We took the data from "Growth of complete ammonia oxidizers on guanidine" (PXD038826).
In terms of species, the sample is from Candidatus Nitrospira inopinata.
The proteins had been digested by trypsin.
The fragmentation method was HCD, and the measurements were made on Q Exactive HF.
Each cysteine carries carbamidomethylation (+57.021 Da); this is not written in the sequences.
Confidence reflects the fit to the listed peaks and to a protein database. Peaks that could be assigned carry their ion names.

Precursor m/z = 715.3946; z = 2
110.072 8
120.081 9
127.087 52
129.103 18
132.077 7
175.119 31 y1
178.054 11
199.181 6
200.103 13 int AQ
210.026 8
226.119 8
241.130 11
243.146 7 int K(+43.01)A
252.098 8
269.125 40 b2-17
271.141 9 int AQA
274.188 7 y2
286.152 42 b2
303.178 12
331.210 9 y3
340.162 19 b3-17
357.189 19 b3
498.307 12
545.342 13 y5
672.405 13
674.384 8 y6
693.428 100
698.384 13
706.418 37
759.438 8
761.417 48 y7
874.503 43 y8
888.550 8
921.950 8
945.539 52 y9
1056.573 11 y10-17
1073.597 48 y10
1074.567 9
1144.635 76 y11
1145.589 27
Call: NK(+43.01)AQALSETLGVR - 0.60 / (+43.01)-NKAQALSETLGVR - 0.30
Source protein: 26 kDa periplasmic immunogenic protein (NITINOP_3316, A0A0S4KY84); Residues: 175-187; Neutral mass: 1428.775 Da